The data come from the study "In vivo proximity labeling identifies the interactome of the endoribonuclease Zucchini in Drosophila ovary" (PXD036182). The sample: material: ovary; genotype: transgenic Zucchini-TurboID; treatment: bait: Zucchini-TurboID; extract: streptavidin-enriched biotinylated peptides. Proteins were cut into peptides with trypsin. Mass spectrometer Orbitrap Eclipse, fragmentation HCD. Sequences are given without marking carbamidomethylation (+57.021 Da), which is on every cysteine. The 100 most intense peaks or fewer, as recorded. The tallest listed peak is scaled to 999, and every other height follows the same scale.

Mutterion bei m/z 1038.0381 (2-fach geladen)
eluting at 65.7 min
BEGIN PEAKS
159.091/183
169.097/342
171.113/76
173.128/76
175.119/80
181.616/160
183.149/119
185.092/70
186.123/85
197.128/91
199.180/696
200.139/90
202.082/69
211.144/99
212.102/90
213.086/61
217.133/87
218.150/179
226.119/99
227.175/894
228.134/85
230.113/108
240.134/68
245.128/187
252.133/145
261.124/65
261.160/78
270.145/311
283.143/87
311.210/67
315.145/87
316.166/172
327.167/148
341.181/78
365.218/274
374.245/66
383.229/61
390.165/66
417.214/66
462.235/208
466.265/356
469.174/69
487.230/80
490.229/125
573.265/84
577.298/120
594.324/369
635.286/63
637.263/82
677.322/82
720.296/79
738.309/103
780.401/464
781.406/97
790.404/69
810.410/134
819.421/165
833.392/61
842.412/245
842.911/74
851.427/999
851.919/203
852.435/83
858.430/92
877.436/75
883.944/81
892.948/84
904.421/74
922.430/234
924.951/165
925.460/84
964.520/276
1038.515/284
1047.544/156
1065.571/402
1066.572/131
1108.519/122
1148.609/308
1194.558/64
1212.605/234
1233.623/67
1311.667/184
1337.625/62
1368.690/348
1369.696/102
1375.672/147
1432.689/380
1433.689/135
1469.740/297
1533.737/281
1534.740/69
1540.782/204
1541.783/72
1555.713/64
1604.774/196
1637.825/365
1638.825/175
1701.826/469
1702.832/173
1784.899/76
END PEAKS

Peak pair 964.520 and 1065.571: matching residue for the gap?
Spacing 101.051 -> threonine (T), residue mass 101.048.

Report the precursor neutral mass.
Take the m/z, subtract 1.00728, multiply what remains by 2, and you get 2074.062 Da.

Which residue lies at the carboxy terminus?
Lysine [K].

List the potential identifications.
ILFPATGYM[+15.9949]TLAWQTFAK, confident, 99%

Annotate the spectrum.
W immonium: 159.091
internal PA: 169.097
a2: 199.180
y2-18: 200.139
internal QT-18: 212.102
internal FP-28: 217.133
y2: 218.150
b2: 227.175
internal QT: 230.113
internal FP: 245.128
internal PAT-18: 252.133
internal LF: 261.160
internal PAT: 270.145
internal WQ: 315.145
internal FPA: 316.166
internal PATG: 327.167
y3: 365.218
b3: 374.245
internal FPAT: 417.214
y4: 466.265
internal TGYM[+15.9949]: 469.174
internal AWQT: 487.230
internal PATGY: 490.229
y5-17: 577.298
y5: 594.324
internal PATGYM[+15.9949]: 637.263
y6: 780.401
y6 M+1: 781.406
y15-18^2: 842.412
y15-18^2 M+1: 842.911
y16-64^2: 892.948
y16^2: 924.951
y16^2 M+1: 925.460
y8: 964.520
b10-64: 1047.544
y9: 1065.571
y9 M+1: 1066.572
y10-64: 1148.609
y10: 1212.605
y11-64: 1311.667
y12-64: 1368.690
y12-64 M+1: 1369.696
y11: 1375.672
y12: 1432.689
y12 M+1: 1433.689
y13-64: 1469.740
y13: 1533.737
y13 M+1: 1534.740
y14-64: 1540.782
y14-64 M+1: 1541.783
y14: 1604.774
y15-64: 1637.825
y15-64 M+1: 1638.825
y15: 1701.826
y15 M+1: 1702.832
y16-64: 1784.899

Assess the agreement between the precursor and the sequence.
The calculated m/z comes out at 1038.0372, for an error of +0.9 ppm.

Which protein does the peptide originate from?
Fatty acid synthase (FASN1, B7Z001), residues 1019 to 1036; it is shared, with other genes numbering 1.